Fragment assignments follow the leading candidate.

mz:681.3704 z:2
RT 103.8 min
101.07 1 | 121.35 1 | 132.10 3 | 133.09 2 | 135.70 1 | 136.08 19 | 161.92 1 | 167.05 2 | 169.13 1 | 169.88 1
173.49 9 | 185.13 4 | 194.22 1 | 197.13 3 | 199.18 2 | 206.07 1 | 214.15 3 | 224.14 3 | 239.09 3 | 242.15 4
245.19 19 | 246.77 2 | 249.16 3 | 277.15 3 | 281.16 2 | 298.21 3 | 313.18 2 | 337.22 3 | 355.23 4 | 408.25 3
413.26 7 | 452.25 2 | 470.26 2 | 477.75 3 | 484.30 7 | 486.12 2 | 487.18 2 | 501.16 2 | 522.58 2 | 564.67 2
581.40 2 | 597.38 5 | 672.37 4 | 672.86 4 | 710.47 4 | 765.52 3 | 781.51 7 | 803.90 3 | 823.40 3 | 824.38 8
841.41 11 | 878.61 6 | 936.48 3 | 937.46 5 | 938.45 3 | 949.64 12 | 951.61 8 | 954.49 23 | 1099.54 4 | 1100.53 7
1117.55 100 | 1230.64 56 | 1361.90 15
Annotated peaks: y1 at 132.10, y2 at 245.19, y3 at 408.25, b2 at 242.15, b3 at 355.23, b4 at 470.26, b7 at 841.41, b8 at 954.49, b9 at 1117.55, b10 at 1230.64, b2-H2O at 224.14, b3-H2O at 337.22, b4-H2O at 452.25, b7-H2O at 823.40, b7-NH3 at 824.38, b8-H2O at 936.48, b8-NH3 at 937.46, b9-H2O at 1099.54, b9-NH3 at 1100.53, a1 at 101.07, a2 at 214.15, precursor-H2O²⁺ at 672.37, precursor-NH3²⁺ at 672.86, internal-LY-CO at 249.16, internal-LY at 277.15, internal-DENQ at 487.18, imm(Y) at 136.08
Assignment: QLIDENQLYLI (99%)
PTMs: none | Molecular formula: C62H100N14O20 | Theoretical neutral mass: 1360.7238 Da | Precursor error: +1.8 ppm | Matched intensity: 69% | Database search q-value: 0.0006 | Protein: Tubulin-specific chaperone E (TBCE, Q15813) | Position in protein: 263-273 | Measured neutral mass: 1360.726 Da

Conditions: The specimen is from Homo sapiens. The sample: run type: fraction series; strain: SK-N-MC expressing HLA-A*02:01; material: cells; health: Ewing sarcoma; treatment: untreated; extract: HLA class I peptides (bb7.2 immunoprecipitation); fraction: 4. Was there a digestion step? No, the peptides were measured without protease treatment. Which instrument? Orbitrap Fusion.